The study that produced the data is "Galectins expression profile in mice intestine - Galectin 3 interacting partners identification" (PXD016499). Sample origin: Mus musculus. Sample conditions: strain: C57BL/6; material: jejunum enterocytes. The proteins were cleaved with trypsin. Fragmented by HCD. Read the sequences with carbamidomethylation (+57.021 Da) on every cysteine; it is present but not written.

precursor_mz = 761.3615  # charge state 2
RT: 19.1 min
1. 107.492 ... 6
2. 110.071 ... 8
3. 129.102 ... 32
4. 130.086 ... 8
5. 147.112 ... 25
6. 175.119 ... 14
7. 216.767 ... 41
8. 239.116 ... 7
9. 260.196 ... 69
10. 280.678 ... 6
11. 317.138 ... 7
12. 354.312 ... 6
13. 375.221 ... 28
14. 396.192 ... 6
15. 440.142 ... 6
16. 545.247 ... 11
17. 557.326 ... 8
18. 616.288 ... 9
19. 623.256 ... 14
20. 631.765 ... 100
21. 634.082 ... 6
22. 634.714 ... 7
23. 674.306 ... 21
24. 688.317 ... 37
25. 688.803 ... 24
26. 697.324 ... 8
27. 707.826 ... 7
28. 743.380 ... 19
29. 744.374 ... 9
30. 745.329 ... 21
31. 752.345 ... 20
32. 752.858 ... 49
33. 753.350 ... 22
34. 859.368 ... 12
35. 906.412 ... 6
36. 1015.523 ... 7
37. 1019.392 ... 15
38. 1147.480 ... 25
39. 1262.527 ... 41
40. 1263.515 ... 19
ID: CREVAENCKDIK
Certainty: 99%
Mods: only the fixed ones
Precursor error: +0.6 ppm
Explained intensity: 66%
Bonds covered: 9 of 11
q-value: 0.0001
Source protein: Isocitrate dehydrogenase [NAD] subunit alpha, mitochondrial (Idh3a, Q9D6R2)
Protein's organism: Mus musculus
Precursor neutral mass: 1520.708 Da
Residues the ladder does not order: C1-R2, E3-V4
Peak labels: 147.112 -> y1, 260.196 -> y2, 375.221 -> y3, 317.138 -> b2, 545.247 -> b4, 616.288 -> b5, 745.329 -> b6, 859.368 -> b7, 1019.392 -> b8, 1147.480 -> b9, 1262.527 -> b10, 631.765 -> b10^2+, 688.317 -> b11^2+, 129.102 -> y1-H2O, 130.086 -> y1-NH3, 623.256 -> b10-NH3^2+, 752.345 -> p-H2O^2+, 752.858 -> p-NH3^2+